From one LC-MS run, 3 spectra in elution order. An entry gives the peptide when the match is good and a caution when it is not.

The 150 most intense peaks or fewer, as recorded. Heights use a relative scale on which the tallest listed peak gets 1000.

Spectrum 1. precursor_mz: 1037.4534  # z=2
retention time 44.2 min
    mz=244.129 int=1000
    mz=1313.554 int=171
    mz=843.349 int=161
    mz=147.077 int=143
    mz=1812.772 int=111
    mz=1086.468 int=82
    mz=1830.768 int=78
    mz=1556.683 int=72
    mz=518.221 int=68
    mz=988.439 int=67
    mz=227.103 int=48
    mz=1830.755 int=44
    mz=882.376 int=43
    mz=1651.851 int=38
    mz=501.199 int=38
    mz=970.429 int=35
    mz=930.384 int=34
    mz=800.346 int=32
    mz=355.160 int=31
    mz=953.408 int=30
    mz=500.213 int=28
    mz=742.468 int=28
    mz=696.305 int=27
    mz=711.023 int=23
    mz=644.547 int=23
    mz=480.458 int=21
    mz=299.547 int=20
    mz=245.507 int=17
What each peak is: [(147.077, "y1 +Q"), (244.129, "y2 +P"), (1086.468, "y11"), (1556.683, "y16"), (518.221, "b6"), (800.346, "b9 +PAN"), (988.439, "b11 +TS"), (1830.768, "b20"), (227.103, "y2-NH3"), (355.160, "y3-H2O"), (500.213, "b6-H2O"), (501.199, "b6-NH3"), (970.429, "b11-H2O"), (1812.772, "b20-H2O")]
Possible identities:
1. TSSGNAPANTSPAQDGSSAEPQ (about even)

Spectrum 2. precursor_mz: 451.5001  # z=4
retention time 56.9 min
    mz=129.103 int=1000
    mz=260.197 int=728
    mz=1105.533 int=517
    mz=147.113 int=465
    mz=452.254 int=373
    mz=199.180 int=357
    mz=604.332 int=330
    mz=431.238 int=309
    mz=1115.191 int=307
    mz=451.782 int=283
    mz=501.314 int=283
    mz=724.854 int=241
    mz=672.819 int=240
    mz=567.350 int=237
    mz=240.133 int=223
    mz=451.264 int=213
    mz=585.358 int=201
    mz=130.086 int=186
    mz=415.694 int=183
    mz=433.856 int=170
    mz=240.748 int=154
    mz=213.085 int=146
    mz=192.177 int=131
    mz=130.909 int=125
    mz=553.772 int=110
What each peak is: [(147.113, "y1 +K"), (260.197, "y2 +L"), (604.332, "y5 +QTD"), (431.238, "y7^2 +EK"), (1105.533, "y9 +DE"), (724.854, "y12^2 +ETL"), (585.358, "b5"), (129.103, "y1-H2O"), (130.086, "y1-NH3"), (567.350, "b5-H2O"), (199.180, "a2")]
Possible identities:
1. LLKETLDEEKQTDLK (almost certain)

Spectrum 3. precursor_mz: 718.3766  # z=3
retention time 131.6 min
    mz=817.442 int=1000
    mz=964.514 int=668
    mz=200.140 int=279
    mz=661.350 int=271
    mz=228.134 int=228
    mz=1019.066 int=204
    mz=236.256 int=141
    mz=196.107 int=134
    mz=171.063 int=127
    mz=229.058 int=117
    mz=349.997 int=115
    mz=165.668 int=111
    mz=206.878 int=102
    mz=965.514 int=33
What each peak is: [(661.350, "y6"), (817.442, "y8 +GV"), (964.514, "y9 +F"), (228.134, "b2 +NL"), (200.140, "a2"), (965.514, "y9 13C")]
Possible identities:
1. NLGVDEVTFTLFGVNDALTK (about even)

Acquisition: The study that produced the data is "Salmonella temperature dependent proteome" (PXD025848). Sample from Salmonella enterica subsp. enterica serovar Typhimurium str. 14028S. Conditions of this sample: strain: 14028s (NCTC 12023); genotype: wild type; material: whole cell lysate; treatment: growth temperature 20 °C; medium: LB medium. The proteins had been digested by trypsin. Source instrument: Q Exactive.